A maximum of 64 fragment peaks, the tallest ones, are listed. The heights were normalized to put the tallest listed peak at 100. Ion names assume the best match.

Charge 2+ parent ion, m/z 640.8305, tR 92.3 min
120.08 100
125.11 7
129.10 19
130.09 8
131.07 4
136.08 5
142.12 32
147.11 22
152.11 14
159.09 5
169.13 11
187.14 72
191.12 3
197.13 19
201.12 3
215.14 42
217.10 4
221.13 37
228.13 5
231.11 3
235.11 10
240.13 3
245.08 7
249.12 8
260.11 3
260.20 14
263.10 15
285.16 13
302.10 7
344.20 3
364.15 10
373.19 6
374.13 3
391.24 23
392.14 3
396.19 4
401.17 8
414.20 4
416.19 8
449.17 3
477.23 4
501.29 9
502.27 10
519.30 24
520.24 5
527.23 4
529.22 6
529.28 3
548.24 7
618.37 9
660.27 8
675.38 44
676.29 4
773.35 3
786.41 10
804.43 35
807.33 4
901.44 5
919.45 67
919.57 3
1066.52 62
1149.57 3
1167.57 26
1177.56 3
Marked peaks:
y1 +K	147.11
y2 +L	260.20
y3 +M	391.24
y4 +Q	519.30
y5 +V	618.37
y6 +G	675.38
y7 +E	804.43
y8 +D	919.45
y9 +F	1066.52
y10 +T	1167.57
b2 +LT	215.14
b4 +FD	477.23
y1-H2O	129.10
y1-NH3	130.09
y4-H2O	501.29
y4-NH3	502.27
y7-H2O	786.41
y8-H2O	901.44
y10-H2O	1149.57
b2-H2O	197.13
b3-H2O	344.20
a2	187.14
internal-TF-CO	221.13
internal-VQ	228.13
internal-TF-H2O	231.11
internal-FD-CO	235.11
internal-DE	245.08
internal-TF	249.12
internal-QM	260.11
internal-FD	263.10
internal-GVQ	285.16
internal-DEG	302.10
internal-TFD	364.15
internal-QML	373.19
internal-FDE-H2O	374.13
internal-FDE	392.14
internal-DEGV	401.17
internal-EGVQ	414.20
internal-GVQM	416.19
internal-FDEG	449.17
immonium F	120.08
Likeliest peptide: LTFDEGVQMLK
Confidence: 0.99
Mods: none
Formula: C57H93N13O18S
Calculated monoisotopic mass: 1279.6482 Da
From protein: aspartate--tRNA ligase (Mp_4g09670, A0AAF6B867)
Position in protein: 389-399
Organism: Marchantia polymorpha

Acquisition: Organism(s): Marchantia polymorpha. Proteolysis was carried out with trypsin. Setup: Orbitrap Exploris 480, HCD.